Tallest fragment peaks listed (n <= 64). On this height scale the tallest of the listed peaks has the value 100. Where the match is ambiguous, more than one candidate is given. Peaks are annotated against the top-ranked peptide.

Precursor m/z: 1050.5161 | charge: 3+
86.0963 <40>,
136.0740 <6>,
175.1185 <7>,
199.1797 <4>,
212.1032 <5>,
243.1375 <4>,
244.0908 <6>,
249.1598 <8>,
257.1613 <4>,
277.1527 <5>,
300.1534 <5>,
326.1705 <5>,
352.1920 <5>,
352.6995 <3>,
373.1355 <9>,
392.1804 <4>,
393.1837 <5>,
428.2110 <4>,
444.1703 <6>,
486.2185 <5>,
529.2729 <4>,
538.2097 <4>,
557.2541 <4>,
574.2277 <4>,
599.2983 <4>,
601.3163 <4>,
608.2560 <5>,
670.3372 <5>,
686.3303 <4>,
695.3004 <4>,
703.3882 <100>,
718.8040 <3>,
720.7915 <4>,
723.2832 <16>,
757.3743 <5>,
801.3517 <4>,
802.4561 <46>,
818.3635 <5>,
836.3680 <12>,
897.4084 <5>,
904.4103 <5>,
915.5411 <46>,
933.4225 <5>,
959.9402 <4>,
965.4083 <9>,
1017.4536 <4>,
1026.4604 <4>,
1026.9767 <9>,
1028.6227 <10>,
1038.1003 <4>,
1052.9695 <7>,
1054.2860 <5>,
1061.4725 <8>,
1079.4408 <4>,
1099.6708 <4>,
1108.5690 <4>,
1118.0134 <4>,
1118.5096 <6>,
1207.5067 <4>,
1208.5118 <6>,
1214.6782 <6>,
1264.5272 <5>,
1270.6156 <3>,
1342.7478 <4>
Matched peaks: 175.1185 = y1 +R, 703.3882 = y7, 352.1920 = y7++, 802.4561 = y8 +V, 915.5411 = y9 +L, 1028.6227 = y10 +I, 1099.6708 = y11 +A, 1214.6782 = y12 +D, 1342.7478 = y14 +GA, 277.1527 = b2 +YI, 392.1804 = b3 +D, 608.2560 = b5 +SE, 723.2832 = b6 +D, 836.3680 = b7 +I, 965.4083 = b8 +E, 1079.4408 = b9 +N, 1207.5067 = b10 +Q, 1264.5272 = b11 +G, 818.3635 = b7-H2O, 249.1598 = a2, 212.1032 = PGG internal, 244.0908 = EN internal, 300.1534 = LEG internal, 373.1355 = EGAD internal, 529.2729 = PGGFGL internal, 86.0963 = immonium L/I, 136.0740 = immonium Y, 1208.5118 = b10 isotope
Candidate sequences:
  YIDSEDIENQGTSLLEGADAILVPGGFGLR, 99%
Modifications: none
Mass error: -9.5 ppm
Explained intensity: 70%
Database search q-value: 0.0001
Organism: Pseudomonas taiwanensis
Precursor neutral mass: 3148.526 Da

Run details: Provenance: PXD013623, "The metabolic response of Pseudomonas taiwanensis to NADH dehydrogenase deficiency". The sample derives from Pseudomonas taiwanensis. enzyme=trypsin. The peptides were measured on 6550 iFunnel Q-TOF LC/MS.